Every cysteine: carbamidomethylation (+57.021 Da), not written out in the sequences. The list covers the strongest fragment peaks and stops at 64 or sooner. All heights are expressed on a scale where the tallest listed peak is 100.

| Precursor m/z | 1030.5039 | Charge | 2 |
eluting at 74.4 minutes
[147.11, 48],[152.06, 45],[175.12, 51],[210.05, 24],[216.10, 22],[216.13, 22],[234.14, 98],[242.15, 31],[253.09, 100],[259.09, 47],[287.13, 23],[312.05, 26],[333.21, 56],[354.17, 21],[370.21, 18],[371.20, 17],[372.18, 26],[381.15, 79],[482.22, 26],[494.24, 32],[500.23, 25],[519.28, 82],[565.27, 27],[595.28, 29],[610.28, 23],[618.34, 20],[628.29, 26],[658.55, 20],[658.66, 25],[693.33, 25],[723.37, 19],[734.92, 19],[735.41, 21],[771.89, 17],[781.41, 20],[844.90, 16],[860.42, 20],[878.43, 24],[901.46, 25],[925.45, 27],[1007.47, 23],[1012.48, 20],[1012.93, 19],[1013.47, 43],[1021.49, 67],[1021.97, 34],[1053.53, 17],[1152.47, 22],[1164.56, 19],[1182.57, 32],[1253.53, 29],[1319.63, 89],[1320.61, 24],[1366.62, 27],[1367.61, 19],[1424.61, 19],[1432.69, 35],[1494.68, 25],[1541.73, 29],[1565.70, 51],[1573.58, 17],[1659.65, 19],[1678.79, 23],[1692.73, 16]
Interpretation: EELQQLHEQGSYVGEVSK
Confidence in the match: 99%
Other candidates: none in contention
Modified residues: none
Molecular formula: C88H138N24O33
Precursor mass error: +3.6 ppm
Backbone bonds with an ion: 14 of 17
Taxon: Caenorhabditis elegans
Interpreted peaks:
147.11  y1
216.13  y2-H2O
234.14  y2
242.15  internal LQ
259.09  b2
333.21  y3
354.17  b3-H2O
372.18  b3
482.22  b4-H2O
500.23  b4
519.28  y5
610.28  b5-H2O
618.34  y6
628.29  b5
723.37  b6-H2O
771.89  y14-H2O²⁺
781.41  y7
860.42  b7-H2O
878.43  b7
901.46  y16²⁺
925.45  y9
1007.47  b8
1021.49  precursor-H2O²⁺
1021.97  precursor-NH3²⁺
1053.53  y10
1164.56  y11-H2O
1182.57  y11
1319.63  y12
1432.69  y13
1541.73  b13

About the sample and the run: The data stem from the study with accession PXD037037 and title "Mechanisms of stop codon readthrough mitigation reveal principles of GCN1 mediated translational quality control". The study's record names Caenorhabditis elegans and Homo sapiens. Proteins were digested with trypsin. The fragmentation method was HCD, and the measurements were made on Q Exactive HF.